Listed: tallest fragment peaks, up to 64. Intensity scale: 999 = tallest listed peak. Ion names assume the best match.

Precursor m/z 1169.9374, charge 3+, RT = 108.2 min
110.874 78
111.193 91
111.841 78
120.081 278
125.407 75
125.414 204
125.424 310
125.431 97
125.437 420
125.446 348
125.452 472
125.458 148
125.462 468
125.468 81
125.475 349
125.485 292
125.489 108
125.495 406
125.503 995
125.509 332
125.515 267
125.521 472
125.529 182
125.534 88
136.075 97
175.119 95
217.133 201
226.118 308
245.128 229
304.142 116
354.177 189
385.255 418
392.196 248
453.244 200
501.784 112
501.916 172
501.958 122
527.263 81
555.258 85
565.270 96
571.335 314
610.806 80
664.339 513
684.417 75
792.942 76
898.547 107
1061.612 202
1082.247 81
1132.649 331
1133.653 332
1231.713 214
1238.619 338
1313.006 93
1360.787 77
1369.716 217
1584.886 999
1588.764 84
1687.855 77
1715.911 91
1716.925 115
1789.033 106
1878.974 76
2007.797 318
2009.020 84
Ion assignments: 175.119 y1 +R | 385.255 y3 +PL | 571.335 y4 +W | 684.417 y5 +L | 898.547 y7 +TL | 1061.612 y8 +Y | 1132.649 y9 +A | 1231.713 y10 +V | 1584.886 y13 +PQQ | 792.942 y13^2 | 1715.911 y14 +M | 1878.974 y15 +Y | 565.270 b5 | 664.339 b6 +V | 1238.619 b12 | 2009.020 y16-NH3 | 610.806 b12-H2O^2 | 354.177 internal PQQ | 392.196 internal PFF | 453.244 internal PQQV | 555.258 internal PFFY | 120.081 Imm-F | 136.075 Imm-Y | 1133.653 y9 isotope | 1716.925 y14 isotope
Ranked matches:
* IQHADVPSFATAPFFYMPQQVAYTLLWPLR: strong, 90%
Monoisotopic mass: 3506.7849 Da; Explained intensity: 39%; Bond coverage: 14 of 29

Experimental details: Derived from Homo sapiens. Conditions of this sample: material: Burkitt lymphoma cells; extract: whole proteome; method: Q Exactive LC-MS/MS. Enzyme: trypsin. Fragmentation by HCD.